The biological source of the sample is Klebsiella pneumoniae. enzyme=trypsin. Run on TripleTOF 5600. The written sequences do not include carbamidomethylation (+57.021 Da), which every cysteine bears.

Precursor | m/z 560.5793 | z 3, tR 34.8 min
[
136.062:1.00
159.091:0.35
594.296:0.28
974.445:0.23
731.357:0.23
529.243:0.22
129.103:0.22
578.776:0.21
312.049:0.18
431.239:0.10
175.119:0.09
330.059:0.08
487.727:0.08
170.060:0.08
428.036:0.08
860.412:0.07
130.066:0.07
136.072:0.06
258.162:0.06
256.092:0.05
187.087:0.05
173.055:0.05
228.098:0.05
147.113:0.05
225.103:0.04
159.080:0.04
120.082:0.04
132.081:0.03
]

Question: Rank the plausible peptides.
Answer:
  DGTWVM[Oxidation]NEHYQGAR (confidence 0.98)

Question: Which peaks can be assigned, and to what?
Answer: imm(W) 159.091, y5 594.296, y8 974.445, y6 731.357, y4 431.239, y1 175.119, y8 2+ 487.727, y7 860.412, b3-H2O 256.092, b2 173.055

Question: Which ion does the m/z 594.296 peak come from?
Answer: The m/z 594.296 peak is y5, meaning the last 5 residues (YQGAR), charge 1+.

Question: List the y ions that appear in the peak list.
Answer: y1, y4, y5, y6, y7 and y8.

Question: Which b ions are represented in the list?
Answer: b2.

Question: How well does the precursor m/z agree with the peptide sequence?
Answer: Theory gives m/z 560.5792; the error is then +0.2 ppm.